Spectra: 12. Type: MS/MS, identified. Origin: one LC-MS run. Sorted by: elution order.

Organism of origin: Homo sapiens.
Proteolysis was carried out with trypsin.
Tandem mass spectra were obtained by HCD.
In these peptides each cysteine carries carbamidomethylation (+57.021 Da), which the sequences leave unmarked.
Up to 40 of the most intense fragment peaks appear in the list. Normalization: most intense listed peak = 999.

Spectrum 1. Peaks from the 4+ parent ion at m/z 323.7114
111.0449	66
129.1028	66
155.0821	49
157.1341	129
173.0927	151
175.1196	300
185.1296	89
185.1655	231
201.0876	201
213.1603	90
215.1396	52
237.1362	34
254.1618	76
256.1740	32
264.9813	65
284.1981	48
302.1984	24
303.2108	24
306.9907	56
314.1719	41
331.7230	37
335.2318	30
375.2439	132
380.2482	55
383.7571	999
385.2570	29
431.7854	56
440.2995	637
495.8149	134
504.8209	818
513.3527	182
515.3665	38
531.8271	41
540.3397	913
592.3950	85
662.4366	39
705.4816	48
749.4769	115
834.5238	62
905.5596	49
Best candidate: VLAEIPRPLKR, probability 0.99
Annotation: 175.1196 = y1 +R; 513.3527 = y4 +PLK; 335.2318 = y5^2 +R; 383.7571 = y6^2 +P; 256.1740 = y6^3; 440.2995 = y7^2 +I; 504.8209 = y8^2 +E; 540.3397 = y9^2 +A; 213.1603 = b2 +VL; 284.1981 = b3 +A; 749.4769 = y6-NH3; 375.2439 = y6-NH3^2; 431.7854 = y7-NH3^2; 495.8149 = y8-H2O^2; 531.8271 = y9-NH3^2; 185.1655 = a2; 157.1341 = LA-CO internal; 173.0927 = AE-CO internal; 185.1296 = LA internal; 201.0876 = AE internal; 254.1618 = PR internal; 314.1719 = LAE internal; 592.3950 = PRPLK internal

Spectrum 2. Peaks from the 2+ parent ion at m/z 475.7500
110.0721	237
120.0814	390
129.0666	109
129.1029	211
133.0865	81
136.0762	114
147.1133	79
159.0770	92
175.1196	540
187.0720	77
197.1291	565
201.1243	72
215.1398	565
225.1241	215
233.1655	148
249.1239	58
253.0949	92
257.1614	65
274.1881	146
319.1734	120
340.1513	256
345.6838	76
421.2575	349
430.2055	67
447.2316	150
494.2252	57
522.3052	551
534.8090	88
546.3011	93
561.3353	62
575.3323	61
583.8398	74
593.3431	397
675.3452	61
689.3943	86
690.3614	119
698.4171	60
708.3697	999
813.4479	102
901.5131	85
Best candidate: Q[+0.9840]IDATFVR, probability 0.99
Annotation: 175.1196 = y1 +R; 274.1881 = y2 +V; 421.2575 = y3 +F; 522.3052 = y4 +T; 593.3431 = y5 +A; 708.3697 = y6 +D; 257.1614 = y2-NH3; 575.3323 = y5-H2O; 690.3614 = y6-H2O; 345.6838 = y6-H2O^2; 225.1241 = b2-H2O; 340.1513 = b3-H2O; 215.1398 = a2; 159.0770 = DA-CO internal; 187.0720 = DA internal; 249.1239 = TF internal; 120.0814 = immonium F

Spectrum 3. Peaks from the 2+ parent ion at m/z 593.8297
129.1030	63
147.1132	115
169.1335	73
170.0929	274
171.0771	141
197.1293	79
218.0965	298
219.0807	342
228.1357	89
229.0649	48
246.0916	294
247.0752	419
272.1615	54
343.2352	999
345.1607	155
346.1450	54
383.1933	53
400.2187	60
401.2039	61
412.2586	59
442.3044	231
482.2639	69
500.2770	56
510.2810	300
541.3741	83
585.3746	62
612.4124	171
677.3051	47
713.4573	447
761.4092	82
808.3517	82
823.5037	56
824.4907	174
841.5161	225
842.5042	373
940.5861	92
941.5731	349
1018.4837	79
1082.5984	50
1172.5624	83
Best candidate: N[+0.9840]MVQTAVVPVK, probability 0.90 / NMVQ[+0.9840]TAVVPVK, probability 0.10
Annotation (top candidate): 147.1132 = y1 +K; 343.2352 = y3 +PV; 442.3044 = y4 +V; 541.3741 = y5 +V; 612.4124 = y6 +A; 713.4573 = y7 +T; 841.5161 = y8 +Q; 940.5861 = y9 +V; 247.0752 = b2 +N[+0.9840]M; 346.1450 = b3 +V; 129.1030 = y1-H2O; 823.5037 = y8-H2O; 824.4907 = y8-NH3; 412.2586 = y8-H2O^2; 229.0649 = b2-H2O; 219.0807 = a2; 169.1335 = VP-CO internal; 197.1293 = VP internal; 228.1357 = VQ internal; 272.1615 = TAV internal; 400.2187 = VQTA internal

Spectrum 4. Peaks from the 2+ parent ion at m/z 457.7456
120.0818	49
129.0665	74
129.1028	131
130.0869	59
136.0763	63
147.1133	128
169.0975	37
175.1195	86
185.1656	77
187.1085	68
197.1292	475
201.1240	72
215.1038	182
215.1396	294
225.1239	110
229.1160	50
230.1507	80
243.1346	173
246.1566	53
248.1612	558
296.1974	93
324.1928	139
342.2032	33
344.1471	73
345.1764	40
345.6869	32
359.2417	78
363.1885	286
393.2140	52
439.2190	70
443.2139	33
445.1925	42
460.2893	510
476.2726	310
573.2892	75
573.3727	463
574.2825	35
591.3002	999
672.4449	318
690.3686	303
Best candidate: [-17.0265]-QIVDLDTK, probability 0.99
Annotation: 147.1133 = y1 +K; 248.1612 = y2 +T; 363.1885 = y3 +D; 476.2726 = y4 +L; 591.3002 = y5 +D; 690.3686 = y6 +V; 345.6869 = y6^2; 225.1239 = b2 +[-17.0265]-QI; 324.1928 = b3 +V; 439.2190 = b4 +D; 129.1028 = y1-H2O; 130.0869 = y1-NH3; 230.1507 = y2-H2O; 345.1764 = y3-H2O; 573.2892 = y5-H2O; 197.1292 = a2; 296.1974 = a3; 187.1085 = VD-CO internal; 215.1038 = VD internal; 344.1471 = DLD internal; 443.2139 = VDLD internal; 445.1925 = DLDT internal
Probably co-isolated: ELVITIAR (2+, m/z 457.79): 175.1195 = y1; 243.1346 = b2; 246.1566 = y2; 342.2032 = b3; 359.2417 = y3; 460.2893 = y4; 573.3727 = y5; 672.4449 = y6

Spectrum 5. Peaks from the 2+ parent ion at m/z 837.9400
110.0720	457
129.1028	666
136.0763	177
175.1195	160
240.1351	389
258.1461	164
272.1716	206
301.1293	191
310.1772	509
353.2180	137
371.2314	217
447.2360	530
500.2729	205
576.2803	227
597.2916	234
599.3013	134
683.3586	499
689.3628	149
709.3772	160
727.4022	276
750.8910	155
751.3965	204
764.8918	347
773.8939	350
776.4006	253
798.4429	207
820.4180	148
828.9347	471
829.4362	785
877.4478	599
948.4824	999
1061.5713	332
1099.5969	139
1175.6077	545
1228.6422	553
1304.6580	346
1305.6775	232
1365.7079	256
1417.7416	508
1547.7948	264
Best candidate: KELENLATSLEHYK, probability 0.99
Annotation: 310.1772 = y2 +YK; 447.2360 = y3 +H; 576.2803 = y4 +E; 689.3628 = y5 +L; 776.4006 = y6 +S; 877.4478 = y7 +T; 948.4824 = y8 +A; 1061.5713 = y9 +L; 1175.6077 = y10 +N; 1304.6580 = y11 +E; 1417.7416 = y12 +L; 709.3772 = y12^2; 773.8939 = y13^2 +E; 258.1461 = b2 +KE; 371.2314 = b3 +L; 500.2729 = b4 +E; 727.4022 = b6 +NL; 798.4429 = b7 +A; 1099.5969 = b10 +TSL; 1228.6422 = b11 +E; 1365.7079 = b12 +H; 683.3586 = b12^2; 764.8918 = b13^2 +Y; 129.1028 = y1-H2O; 240.1351 = b2-H2O; 353.2180 = b3-H2O; 597.2916 = b5-NH3; 828.9347 = p-H2O^2; 829.4362 = p-NH3^2; 301.1293 = HY internal; 110.0720 = immonium H; 136.0763 = immonium Y

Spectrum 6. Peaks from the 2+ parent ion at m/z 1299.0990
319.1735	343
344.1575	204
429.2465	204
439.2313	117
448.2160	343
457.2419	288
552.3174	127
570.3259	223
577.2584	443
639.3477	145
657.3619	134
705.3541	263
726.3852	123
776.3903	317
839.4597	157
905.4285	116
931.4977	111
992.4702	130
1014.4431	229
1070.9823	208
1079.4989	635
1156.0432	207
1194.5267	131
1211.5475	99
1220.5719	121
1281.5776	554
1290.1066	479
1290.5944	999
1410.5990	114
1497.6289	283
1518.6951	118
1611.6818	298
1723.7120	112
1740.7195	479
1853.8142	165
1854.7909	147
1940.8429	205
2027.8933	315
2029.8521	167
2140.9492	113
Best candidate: ASQGLLSSIENSESDSSEAKEEGSR, probability 0.99
Annotation: 319.1735 = y3 +GSR; 448.2160 = y4 +E; 577.2584 = y5 +E; 705.3541 = y6 +K; 776.3903 = y7 +A; 905.4285 = y8 +E; 992.4702 = y9 +S; 1079.4989 = y10 +S; 1194.5267 = y11 +D; 1410.5990 = y13 +ES; 1497.6289 = y14 +S; 1611.6818 = y15 +N; 1740.7195 = y16 +E; 1853.8142 = y17 +I; 1940.8429 = y18 +S; 2027.8933 = y19 +S; 1014.4431 = y19^2; 2140.9492 = y20 +L; 1070.9823 = y20^2; 1156.0432 = y22^2 +GL; 344.1575 = b4; 457.2419 = b5 +L; 570.3259 = b6 +L; 657.3619 = b7 +S; 1518.6951 = b15; 1723.7120 = y16-NH3; 1211.5475 = y23-NH3^2; 439.2313 = b5-H2O; 552.3174 = b6-H2O; 639.3477 = b7-H2O; 726.3852 = b8-H2O; 839.4597 = b9-H2O; 429.2465 = a5; 1290.1066 = p-H2O^2; 1290.5944 = p-NH3^2

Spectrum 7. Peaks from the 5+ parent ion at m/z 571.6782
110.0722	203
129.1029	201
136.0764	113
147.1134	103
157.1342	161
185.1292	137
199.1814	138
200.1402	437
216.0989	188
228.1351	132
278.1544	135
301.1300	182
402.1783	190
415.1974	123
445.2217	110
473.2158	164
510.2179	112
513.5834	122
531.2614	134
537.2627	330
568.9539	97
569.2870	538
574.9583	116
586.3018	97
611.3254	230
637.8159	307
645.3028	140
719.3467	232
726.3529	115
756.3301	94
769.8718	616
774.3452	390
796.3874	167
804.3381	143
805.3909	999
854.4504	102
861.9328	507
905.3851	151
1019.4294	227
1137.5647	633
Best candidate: SQKWDEMNILATYHPADKDYGLMK, probability 0.99
Annotation: 147.1134 = y1 +K; 278.1544 = y2 +M; 611.3254 = y5 +YGL; 726.3529 = y6 +D; 854.4504 = y7 +K; 1137.5647 = y10 +PAD; 569.2870 = y10^2; 637.8159 = y11^2 +H; 719.3467 = y12^2 +Y; 769.8718 = y13^2 +T; 513.5834 = y13^3; 805.3909 = y14^2 +A; 537.2627 = y14^3; 861.9328 = y15^2 +L; 574.9583 = y15^3; 216.0989 = b2 +SQ; 645.3028 = b5 +KWD; 774.3452 = b6 +E; 905.3851 = b7 +M; 1019.4294 = b8 +N; 510.2179 = b8^2; 129.1029 = y1-H2O; 796.3874 = y14-H2O^2; 756.3301 = b6-H2O; 157.1342 = LA-CO internal; 185.1292 = LA internal; 200.1402 = NI-CO internal; 228.1351 = NI internal; 301.1300 = YH internal; 402.1783 = TYH internal; 473.2158 = ATYH internal; 110.0722 = immonium H; 136.0764 = immonium Y

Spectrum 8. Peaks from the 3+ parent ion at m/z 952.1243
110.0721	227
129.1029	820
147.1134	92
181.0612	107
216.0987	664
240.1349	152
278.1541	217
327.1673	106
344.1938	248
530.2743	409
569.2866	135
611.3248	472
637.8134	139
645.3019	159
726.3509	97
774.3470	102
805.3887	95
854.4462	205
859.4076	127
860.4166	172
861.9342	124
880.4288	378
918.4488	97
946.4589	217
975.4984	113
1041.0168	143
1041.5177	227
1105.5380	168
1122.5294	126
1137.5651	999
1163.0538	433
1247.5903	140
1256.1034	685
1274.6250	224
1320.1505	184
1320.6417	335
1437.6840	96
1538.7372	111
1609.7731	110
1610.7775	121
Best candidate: SQKWDEMNILATYHPADKDYGLMK, probability 0.99
Annotation: 147.1134 = y1 +K; 278.1541 = y2 +M; 611.3248 = y5 +YGL; 726.3509 = y6 +D; 854.4462 = y7 +K; 1137.5651 = y10 +PAD; 569.2866 = y10^2; 1274.6250 = y11 +H; 637.8134 = y11^2; 1437.6840 = y12 +Y; 1538.7372 = y13 +T; 1609.7731 = y14 +A; 805.3887 = y14^2; 861.9342 = y15^2 +L; 975.4984 = y17^2 +NI; 1041.0168 = y18^2 +M; 1105.5380 = y19^2 +E; 1163.0538 = y20^2 +D; 1256.1034 = y21^2 +W; 1320.1505 = y22^2 +K; 880.4288 = y22^3; 216.0987 = b2 +SQ; 344.1938 = b3 +K; 530.2743 = b4 +W; 645.3019 = b5 +D; 774.3470 = b6 +E; 859.4076 = b14^2; 1122.5294 = b19^2; 129.1029 = y1-H2O; 1247.5903 = y21-NH3^2; 327.1673 = b3-NH3; 946.4589 = p-NH3^3; 110.0721 = immonium H; 1041.5177 = y18^2+i; 1320.6417 = y22^2+i; 1610.7775 = y14+i

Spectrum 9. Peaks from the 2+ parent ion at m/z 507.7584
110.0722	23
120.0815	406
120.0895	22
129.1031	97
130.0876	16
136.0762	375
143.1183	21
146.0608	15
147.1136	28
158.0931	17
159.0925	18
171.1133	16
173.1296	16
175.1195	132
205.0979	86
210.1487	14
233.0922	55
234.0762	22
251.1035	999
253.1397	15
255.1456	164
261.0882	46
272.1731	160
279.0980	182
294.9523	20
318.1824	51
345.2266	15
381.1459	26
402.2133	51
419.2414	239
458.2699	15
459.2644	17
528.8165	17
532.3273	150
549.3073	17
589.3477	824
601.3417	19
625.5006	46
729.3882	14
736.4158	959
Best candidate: N[+0.9840]YFGLFPR, probability 0.99
Annotation: 175.1195 = y1 +R; 272.1731 = y2 +P; 419.2414 = y3 +F; 532.3273 = y4 +L; 589.3477 = y5 +G; 736.4158 = y6 +F; 279.0980 = b2 +N[+0.9840]Y; 158.0931 = y1-NH3; 255.1456 = y2-NH3; 402.2133 = y3-NH3; 261.0882 = b2-H2O; 251.1035 = a2; 143.1183 = GL-CO internal; 171.1133 = GL internal; 205.0979 = FG internal; 318.1824 = FGL internal; 120.0815 = immonium F; 136.0762 = immonium Y

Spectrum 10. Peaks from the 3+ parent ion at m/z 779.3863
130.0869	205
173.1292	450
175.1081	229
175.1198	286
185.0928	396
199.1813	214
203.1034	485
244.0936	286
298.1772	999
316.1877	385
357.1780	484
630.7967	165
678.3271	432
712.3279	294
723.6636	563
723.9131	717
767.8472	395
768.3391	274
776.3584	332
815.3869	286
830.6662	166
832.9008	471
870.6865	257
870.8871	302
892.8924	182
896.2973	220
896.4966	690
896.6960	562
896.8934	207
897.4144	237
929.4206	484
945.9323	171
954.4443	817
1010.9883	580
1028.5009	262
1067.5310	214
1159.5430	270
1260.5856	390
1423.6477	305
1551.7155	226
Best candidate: TTIINEIQYTMVNHGMSIDR, probability 0.99
Annotation: 175.1198 = y1 +R; 678.3271 = y6; 815.3869 = y7 +H; 929.4206 = y8 +N; 1028.5009 = y9 +V; 1159.5430 = y10 +M; 1260.5856 = y11 +T; 630.7967 = y11^2; 1423.6477 = y12 +Y; 712.3279 = y12^2; 1551.7155 = y13 +Q; 776.3584 = y13^2; 832.9008 = y14^2 +I; 897.4144 = y15^2 +E; 954.4443 = y16^2 +N; 1010.9883 = y17^2 +I; 1067.5310 = y18^2 +I; 203.1034 = b2 +TT; 316.1877 = b3 +I; 767.8472 = y13-NH3^2; 945.9323 = y16-NH3^2; 185.0928 = b2-H2O; 298.1772 = b3-H2O; 175.1081 = a2; 244.0936 = NE internal; 357.1780 = INE internal

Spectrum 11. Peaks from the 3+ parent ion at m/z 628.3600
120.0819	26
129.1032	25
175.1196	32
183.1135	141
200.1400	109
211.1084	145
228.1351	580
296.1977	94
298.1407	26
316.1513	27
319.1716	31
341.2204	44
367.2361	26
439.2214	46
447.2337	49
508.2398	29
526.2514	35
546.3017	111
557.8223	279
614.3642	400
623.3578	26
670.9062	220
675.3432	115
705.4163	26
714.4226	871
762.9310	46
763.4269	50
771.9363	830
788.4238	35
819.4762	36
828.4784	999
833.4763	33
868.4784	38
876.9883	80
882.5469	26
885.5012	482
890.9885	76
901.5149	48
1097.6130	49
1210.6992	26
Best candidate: LNLDSIIGRLLEVQGSR, probability 0.99
Annotation: 175.1196 = y1 +R; 319.1716 = y3 +GS; 447.2337 = y4 +Q; 546.3017 = y5 +V; 675.3432 = y6 +E; 788.4238 = y7 +L; 901.5149 = y8 +L; 557.8223 = y10^2 +GR; 614.3642 = y11^2 +I; 670.9062 = y12^2 +I; 714.4226 = y13^2 +S; 771.9363 = y14^2 +D; 828.4784 = y15^2 +L; 885.5012 = y16^2 +N; 228.1351 = b2 +LN; 341.2204 = b3 +L; 1097.6130 = y10-NH3; 1210.6992 = y11-NH3; 705.4163 = y13-H2O^2; 762.9310 = y14-H2O^2; 763.4269 = y14-NH3^2; 819.4762 = y15-H2O^2; 876.9883 = y16-NH3^2; 211.1084 = b2-NH3; 439.2214 = b4-NH3; 526.2514 = b5-NH3; 200.1400 = a2; 298.1407 = LDS-H2O internal; 316.1513 = LDS internal

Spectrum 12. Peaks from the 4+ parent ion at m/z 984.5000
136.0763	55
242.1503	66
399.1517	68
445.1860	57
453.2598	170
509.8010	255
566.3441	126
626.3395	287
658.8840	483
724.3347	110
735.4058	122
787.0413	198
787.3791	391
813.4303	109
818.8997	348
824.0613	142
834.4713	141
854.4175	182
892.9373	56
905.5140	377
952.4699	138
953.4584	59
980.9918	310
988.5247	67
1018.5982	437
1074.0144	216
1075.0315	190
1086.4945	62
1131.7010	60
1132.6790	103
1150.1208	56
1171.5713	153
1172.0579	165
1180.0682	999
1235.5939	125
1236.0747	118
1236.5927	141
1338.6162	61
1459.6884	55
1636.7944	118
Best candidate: LPQPEAVVALLQGMQPDGEGPVAPGGWHNGPHAPWAPR selected as M+1, probability 0.90
Annotation: 626.3395 = y5; 988.5247 = y9; 1636.7944 = y15; 818.8997 = y15^2; 854.4175 = y16^2 +A; 952.4699 = y18^2 +PV; 980.9918 = y19^2 +G; 1074.0144 = y21^2 +GE; 1180.0682 = y23^2 +PD; 787.0413 = y23^3; 735.4058 = b7; 834.4713 = b8 +V; 905.5140 = b9 +A; 1018.5982 = b10 +L; 1235.5939 = y24-NH3^2; 242.1503 = LQ internal; 399.1517 = PDGE internal; 445.1860 = QGMQ internal; 787.3791 = y23^3+i